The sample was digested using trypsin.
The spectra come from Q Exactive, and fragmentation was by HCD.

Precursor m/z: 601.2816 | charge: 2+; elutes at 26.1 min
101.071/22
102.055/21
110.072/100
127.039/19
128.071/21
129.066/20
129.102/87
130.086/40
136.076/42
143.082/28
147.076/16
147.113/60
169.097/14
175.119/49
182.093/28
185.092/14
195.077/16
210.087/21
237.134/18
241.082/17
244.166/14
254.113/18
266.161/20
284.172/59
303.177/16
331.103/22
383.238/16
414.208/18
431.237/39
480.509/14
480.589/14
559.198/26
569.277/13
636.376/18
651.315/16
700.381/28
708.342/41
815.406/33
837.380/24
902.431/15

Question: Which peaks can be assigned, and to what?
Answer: 110.072 = imm H; 129.102 = y1-H2O; 147.113 = y1; 284.172 = y2; 130.086 = y1-NH3; 815.406 = y7; 700.381 = y6; 559.198 = b6; 101.071 = imm Q; 266.161 = y2-H2O; 195.077 = b2-H2O; 383.238 = y3; 902.431 = y8; 185.092 = a2; 569.277 = parent-CH4SO++

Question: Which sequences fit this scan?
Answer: (-17.03)-QTSSDGM(+15.99)IVHK
Est. probability: 0.99